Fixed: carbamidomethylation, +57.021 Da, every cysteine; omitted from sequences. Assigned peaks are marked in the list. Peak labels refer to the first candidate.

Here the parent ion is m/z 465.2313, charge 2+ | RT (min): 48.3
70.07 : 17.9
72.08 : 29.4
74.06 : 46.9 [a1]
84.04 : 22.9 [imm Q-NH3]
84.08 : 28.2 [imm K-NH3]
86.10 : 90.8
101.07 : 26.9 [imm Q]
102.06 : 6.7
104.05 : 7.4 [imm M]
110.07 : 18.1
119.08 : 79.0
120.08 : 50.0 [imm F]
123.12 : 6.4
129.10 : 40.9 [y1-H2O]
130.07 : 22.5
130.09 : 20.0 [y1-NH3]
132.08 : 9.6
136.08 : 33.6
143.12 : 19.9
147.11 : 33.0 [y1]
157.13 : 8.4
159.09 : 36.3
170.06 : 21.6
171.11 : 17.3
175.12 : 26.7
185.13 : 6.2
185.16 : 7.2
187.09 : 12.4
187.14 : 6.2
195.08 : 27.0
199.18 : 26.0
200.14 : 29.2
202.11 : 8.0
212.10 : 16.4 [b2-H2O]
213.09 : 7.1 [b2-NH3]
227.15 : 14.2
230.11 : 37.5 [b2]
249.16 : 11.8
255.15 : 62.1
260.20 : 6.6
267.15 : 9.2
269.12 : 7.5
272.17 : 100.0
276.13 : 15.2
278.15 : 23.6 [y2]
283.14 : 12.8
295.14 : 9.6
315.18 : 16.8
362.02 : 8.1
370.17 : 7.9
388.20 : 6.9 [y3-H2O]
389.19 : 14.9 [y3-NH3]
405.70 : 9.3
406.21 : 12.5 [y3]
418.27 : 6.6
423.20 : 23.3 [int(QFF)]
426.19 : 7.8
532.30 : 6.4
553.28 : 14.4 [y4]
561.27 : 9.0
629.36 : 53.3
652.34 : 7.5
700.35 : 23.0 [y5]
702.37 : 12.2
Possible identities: {"TQFFQMK": "99%"}
Mods: none
Calculated mass: 928.4477 Da
Precursor mass error: +0.4 ppm
Cleavages seen: 5 of 6
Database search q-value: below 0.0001
Protein match: Interferon induced protein with tetratricopeptide repeats 1B like 2 (Ifit1bl2, Q3U687)
Position in protein: 295-301
Neutral mass: 928.448 Da
Order not fixed by the main ion series: T1-Q2

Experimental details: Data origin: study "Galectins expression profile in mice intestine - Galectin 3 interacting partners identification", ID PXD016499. The specimen is from Mus musculus. Recorded for this sample: strain: C57BL/6; material: jejunum enterocytes. The digesting enzyme was trypsin. Fragmentation was done with HCD.